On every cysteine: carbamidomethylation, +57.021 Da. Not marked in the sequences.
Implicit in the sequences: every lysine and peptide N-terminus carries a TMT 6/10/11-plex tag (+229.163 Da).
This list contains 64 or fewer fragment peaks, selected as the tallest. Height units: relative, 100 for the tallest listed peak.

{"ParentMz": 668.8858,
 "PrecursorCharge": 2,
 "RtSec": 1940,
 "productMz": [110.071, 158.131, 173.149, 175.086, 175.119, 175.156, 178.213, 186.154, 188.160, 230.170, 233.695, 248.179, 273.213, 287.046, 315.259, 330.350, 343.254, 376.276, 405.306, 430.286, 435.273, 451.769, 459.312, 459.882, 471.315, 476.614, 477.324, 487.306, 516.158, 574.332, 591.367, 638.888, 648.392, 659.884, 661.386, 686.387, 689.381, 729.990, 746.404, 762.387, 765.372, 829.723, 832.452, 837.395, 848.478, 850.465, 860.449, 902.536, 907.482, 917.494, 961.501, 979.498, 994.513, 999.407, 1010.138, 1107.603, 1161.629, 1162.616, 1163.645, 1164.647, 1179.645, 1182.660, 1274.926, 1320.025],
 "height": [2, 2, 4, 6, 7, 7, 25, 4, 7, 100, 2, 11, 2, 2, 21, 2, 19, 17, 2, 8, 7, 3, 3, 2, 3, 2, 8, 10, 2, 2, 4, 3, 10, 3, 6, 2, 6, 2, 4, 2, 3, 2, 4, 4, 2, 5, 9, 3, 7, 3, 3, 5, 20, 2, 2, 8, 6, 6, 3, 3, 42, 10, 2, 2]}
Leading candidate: LSGSWGSGK, very strong
Cleavages seen: 5 of 8
Source protein: Leucine-rich repeats and IQ motif containing 1 (Lrriq1, A0A1W2P7G0)
Residues: 143-151
Protein's organism: Mus musculus
Neutral mass: 1335.757 Da
Stretches of unproven order: W5-G8
Peak identities: tag ion at 230.17; a_1 at 315.26; b_1 at 343.25; y_1 at 376.28; b_2 at 430.29; a_3 at 459.31; b_3 at 487.31; b_4 at 574.33; prec-H2O(2+) at 659.88; y_5-NH3 at 746.40; y_6-H2O at 832.45; y_6 at 850.47; y_7 at 907.48; b_8 at 961.50; y_8 at 994.51

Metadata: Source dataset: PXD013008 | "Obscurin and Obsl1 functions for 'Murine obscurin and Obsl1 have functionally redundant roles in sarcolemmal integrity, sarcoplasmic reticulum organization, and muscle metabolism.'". The origin of the sample is Mus musculus. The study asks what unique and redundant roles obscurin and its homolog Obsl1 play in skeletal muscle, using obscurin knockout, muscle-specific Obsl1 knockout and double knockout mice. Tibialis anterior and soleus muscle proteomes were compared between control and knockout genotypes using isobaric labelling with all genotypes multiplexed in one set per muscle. Sample conditions: run type: fraction series; material: soleus muscle. Proteins were subjected to digestion with trypsin. Recorded with HCD fragmentation (instrument: LTQ Orbitrap Elite).